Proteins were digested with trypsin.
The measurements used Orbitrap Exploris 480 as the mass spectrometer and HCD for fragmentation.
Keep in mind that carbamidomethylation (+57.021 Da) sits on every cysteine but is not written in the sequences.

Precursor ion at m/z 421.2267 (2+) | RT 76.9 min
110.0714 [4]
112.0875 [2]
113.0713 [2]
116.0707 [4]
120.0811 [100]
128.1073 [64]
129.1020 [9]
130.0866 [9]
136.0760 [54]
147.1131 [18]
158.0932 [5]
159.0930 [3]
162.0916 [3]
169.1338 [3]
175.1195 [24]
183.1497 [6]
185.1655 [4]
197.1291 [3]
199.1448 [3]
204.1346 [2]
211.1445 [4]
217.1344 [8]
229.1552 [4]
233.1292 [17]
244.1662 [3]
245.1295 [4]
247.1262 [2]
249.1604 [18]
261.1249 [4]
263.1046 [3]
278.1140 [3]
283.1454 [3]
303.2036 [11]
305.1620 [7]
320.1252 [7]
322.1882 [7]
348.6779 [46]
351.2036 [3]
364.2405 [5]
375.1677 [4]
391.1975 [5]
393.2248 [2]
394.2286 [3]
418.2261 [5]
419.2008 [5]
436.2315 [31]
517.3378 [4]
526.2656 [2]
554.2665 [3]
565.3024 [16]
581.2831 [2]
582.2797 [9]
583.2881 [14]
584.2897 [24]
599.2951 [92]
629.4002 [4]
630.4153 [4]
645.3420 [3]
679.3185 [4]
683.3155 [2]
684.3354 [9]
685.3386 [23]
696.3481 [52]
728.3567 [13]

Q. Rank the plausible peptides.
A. LYFDGVK
Probability correct: 98%

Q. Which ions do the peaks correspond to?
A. F immonium (120.0811) | Y immonium (136.0760) | a2 (249.1604) | y1 (147.1131) | y5 (565.3024) | y6 (728.3567) | y3 (303.2036) | y1-H2O (129.1020) | y1-NH3 (130.0866) | int. FDG (320.1252) | y4 (418.2261) | y2-NH3 (229.1552)

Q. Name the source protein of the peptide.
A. Sex-specific storage-protein 2 (SP2, P20613), residues 453 to 459; number of other genes with the same peptide: 1.

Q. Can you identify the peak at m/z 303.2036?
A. m/z 303.2036, ion y3, the last 3 residues (GVK), charge 1+.

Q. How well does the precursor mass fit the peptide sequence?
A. We calculate m/z 421.2264, so the error is +0.8 ppm.